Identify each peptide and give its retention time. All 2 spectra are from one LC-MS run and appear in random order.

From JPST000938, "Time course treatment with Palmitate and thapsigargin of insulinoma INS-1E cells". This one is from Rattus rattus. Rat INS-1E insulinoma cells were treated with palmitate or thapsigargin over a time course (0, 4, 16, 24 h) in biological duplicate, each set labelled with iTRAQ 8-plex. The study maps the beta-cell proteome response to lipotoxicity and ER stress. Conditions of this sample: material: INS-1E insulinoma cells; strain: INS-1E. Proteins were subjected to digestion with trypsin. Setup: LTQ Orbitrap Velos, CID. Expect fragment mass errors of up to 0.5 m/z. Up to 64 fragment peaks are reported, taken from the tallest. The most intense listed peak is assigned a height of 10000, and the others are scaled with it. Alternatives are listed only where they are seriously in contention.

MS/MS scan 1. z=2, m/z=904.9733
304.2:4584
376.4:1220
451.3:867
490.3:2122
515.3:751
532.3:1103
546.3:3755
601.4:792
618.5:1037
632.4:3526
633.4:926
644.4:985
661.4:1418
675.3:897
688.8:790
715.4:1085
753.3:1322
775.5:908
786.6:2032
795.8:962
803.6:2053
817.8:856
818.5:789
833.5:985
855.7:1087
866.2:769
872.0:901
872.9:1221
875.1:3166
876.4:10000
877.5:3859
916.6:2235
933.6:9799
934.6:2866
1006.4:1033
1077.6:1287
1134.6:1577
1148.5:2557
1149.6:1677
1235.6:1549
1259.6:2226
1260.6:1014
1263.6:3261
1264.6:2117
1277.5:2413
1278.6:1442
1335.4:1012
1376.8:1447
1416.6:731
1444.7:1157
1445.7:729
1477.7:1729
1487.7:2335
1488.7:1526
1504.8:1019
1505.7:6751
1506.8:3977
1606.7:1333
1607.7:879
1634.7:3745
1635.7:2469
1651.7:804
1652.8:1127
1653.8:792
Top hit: [iTRAQ8plex]-AREAAIW[Dioxidation]ELEER (prob. 0.90)
Ions assigned: 304.2 y2; 546.3 y4; 675.3 y5; 1006.4 y7; 1077.6 y8; 1148.5 y9; 1277.5 y10; 376.4 b1; 532.3 b2; 661.4 b3; 803.6 b5; 916.6 b6; 1134.6 b7; 1263.6 b8; 632.4 b8(2+); 1376.8 b9; 688.8 b9(2+); 1505.7 b10; 1634.7 b11; 1259.6 y10-H2O; 1416.6 y11-NH3; 515.3 b2-NH3; 644.4 b3-NH3; 715.4 b4-NH3; 786.6 b5-NH3; 1487.7 b10-H2O; 775.5 a5; 1235.6 a8; 1149.6 y9 M+1; 1260.6 y10-H2O M+1; 1264.6 b8 M+1; 1278.6 y10 M+1; 1488.7 b10-H2O M+1; 1506.8 b10 M+1; 1635.7 b11 M+1
Elution time: 42.5 minutes

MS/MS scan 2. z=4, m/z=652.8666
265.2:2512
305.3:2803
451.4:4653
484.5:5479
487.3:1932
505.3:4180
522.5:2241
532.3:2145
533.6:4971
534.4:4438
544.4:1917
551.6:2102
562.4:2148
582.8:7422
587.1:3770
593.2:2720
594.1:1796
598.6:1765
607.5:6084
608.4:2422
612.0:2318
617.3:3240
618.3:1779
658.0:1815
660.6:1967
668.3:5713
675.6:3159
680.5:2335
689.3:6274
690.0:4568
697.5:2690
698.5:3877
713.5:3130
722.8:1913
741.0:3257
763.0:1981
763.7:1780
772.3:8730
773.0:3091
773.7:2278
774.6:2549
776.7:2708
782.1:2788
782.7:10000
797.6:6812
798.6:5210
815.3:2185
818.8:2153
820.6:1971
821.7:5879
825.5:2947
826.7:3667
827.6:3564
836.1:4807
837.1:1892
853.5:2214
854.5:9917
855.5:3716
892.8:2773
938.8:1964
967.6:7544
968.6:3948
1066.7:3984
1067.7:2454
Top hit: [iTRAQ8plex]-SLYEGLVM[Oxidation]TEVQIQK[iTRAQ8plex]VF (prob. 0.99)
Ions assigned: 265.2 y2; 697.5 y3; 825.5 y4; 938.8 y5; 698.5 y9(2+); 821.7 y11(2+); 505.3 b2; 668.3 b3; 797.6 b4; 854.5 b5; 967.6 b6; 607.5 b8(2+); 658.0 b9(2+); 722.8 b10(2+); 836.1 b12(2+); 892.8 b13(2+); 680.5 y3-NH3; 598.6 b8-H2O(2+); 763.0 b11-H2O(2+) or y10-H2O(2+); 772.3 y10(2+) or b11(2+); 1066.7 y6 or b7; 855.5 b5 M+1; 968.6 b6 M+1
Elution time: 67.8 minutes